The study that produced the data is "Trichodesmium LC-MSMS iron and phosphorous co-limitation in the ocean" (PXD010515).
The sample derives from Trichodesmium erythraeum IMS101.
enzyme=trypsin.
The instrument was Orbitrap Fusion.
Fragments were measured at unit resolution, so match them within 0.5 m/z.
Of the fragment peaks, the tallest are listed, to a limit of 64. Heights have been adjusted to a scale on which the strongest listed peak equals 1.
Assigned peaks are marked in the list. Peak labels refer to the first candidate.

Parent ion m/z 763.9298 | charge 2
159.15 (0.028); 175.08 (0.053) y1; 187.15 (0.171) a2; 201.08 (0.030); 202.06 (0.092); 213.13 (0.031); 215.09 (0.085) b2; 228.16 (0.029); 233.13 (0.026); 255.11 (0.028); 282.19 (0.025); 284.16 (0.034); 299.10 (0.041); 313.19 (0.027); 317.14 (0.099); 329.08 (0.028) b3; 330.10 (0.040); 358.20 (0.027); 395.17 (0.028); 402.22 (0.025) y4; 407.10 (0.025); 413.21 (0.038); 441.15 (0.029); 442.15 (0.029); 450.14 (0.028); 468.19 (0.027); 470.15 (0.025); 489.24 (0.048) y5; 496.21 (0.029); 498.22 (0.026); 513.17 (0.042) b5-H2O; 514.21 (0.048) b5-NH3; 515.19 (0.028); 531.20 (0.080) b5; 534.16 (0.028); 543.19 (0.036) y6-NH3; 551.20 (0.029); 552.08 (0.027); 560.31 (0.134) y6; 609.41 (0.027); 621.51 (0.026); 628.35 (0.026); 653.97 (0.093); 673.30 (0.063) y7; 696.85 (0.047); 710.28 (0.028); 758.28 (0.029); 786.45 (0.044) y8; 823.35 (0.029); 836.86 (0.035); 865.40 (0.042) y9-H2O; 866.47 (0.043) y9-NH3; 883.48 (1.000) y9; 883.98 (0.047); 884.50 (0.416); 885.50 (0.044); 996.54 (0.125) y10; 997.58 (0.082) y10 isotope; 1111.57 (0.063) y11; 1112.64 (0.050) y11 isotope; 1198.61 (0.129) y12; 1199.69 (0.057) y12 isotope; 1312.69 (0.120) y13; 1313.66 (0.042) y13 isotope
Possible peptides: {"TLNSDIPLIASGGLR": 0.99}
Precursor error: -0.9 ppm
Bond coverage: 11 of 14
From protein: Isopentenyl-diphosphate delta-isomerase (fni, Q115F6)
Residues: 262-276
Taxon: Trichodesmium erythraeum
Neutral mass: 1525.845 Da